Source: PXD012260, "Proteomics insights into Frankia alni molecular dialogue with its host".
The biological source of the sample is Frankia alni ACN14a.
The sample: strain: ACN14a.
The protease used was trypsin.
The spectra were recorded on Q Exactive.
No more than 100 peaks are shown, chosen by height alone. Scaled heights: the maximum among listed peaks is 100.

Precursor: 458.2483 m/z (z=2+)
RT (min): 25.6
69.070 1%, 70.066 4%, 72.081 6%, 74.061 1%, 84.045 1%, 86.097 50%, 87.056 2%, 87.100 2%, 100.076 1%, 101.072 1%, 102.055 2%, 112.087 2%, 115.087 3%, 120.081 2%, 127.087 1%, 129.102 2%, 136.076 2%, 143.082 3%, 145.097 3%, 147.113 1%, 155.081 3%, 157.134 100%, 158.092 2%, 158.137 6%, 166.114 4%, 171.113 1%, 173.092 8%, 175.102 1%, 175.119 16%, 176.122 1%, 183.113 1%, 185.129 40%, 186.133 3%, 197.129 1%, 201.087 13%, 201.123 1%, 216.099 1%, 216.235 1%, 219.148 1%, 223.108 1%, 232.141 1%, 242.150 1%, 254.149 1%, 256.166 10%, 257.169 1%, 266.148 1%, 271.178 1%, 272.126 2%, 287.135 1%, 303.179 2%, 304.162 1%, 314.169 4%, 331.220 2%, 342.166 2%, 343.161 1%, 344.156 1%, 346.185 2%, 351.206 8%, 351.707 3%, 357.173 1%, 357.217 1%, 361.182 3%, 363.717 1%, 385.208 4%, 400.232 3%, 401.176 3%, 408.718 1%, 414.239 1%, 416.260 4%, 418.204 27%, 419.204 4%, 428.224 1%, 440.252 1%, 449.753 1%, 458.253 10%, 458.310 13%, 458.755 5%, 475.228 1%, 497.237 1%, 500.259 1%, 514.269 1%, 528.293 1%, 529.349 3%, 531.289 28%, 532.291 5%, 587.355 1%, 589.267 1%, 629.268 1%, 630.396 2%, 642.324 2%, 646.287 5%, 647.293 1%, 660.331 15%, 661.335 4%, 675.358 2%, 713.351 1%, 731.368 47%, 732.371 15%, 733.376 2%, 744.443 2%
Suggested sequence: AIAELGGER 98%
Mods: none; Monoisotopic mass: 914.4821 Da; Precursor mass error: -0.1 ppm; Backbone bonds with an ion: 7 of 8; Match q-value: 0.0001; From protein: Transketolase (TK) (tktB, Q0RP63); Position in protein: 232-240; Taxon: Frankia alni; Neutral mass: 914.482 Da; Residues whose order the peaks leave open: A1-I2
Assigned peaks:
84.045,imm(E-H2O)
86.097,imm(L/I)
87.100,imm(L/I) M+1
102.055,imm(E)
112.087,imm(R-NH3)
157.134,a2
158.092,y1-NH3
158.137,a2 M+1
171.113,int LG
173.092,int AE-CO
175.119,y1
176.122,y1 M+1
185.129,b2
186.133,b2 M+1
201.087,int AE
256.166,b3
257.169,b3 M+1
266.148,y5^2
287.135,y2-NH3
304.162,y2
314.169,int IAE
344.156,y3-NH3
361.182,y3
385.208,b4
401.176,y4-NH3
418.204,y4
419.204,y4 M+1
531.289,y5
532.291,y5 M+1
642.324,y6-H2O
660.331,y6
661.335,y6 M+1
713.351,y7-H2O
731.368,y7
732.371,y7 M+1
733.376,y7 M+2